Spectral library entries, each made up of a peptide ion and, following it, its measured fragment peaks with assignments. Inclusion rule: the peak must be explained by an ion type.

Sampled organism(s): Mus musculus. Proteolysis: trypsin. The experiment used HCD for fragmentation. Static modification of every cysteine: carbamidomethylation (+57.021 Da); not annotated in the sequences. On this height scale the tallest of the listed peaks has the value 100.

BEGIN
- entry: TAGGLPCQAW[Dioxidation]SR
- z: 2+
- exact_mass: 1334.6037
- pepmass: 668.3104
m/z (Th),relative abundance (%),Ion
101.071,3,immonium Q
133.043,1,immonium C(cam)
145.097,12,a(2)
173.092,9,b(2)
175.119,4,y(1)
186.087,1,internal AGG
212.103,3,b(3)-H2O
228.134,2,internal GGL
230.096,2,internal PC-CO
230.113,3,b(3)
258.091,4,internal PC
259.139,1,a(4)
262.151,1,y(2)
269.124,5,b(4)-H2O
287.135,16,b(4)
299.171,1,internal AGGL
372.224,11,a(5)
382.208,6,b(5)-H2O
386.149,2,internal PCQ
400.219,5,b(5)
420.176,2,y(6)^2
460.190,2,y(7)-NH3^2
463.193,7,y(3)-NH3
468.703,31,y(7)^2
480.220,2,y(3)
525.245,1,y(8)^2
551.257,5,y(4)
679.315,8,y(5)
839.346,10,y(6)
918.389,1,y(7)-H2O
919.373,3,y(7)-NH3
936.398,100,y(7)
1049.482,3,y(8)
1106.504,3,y(9)
1163.525,11,y(10)
END
Match confidence: 90%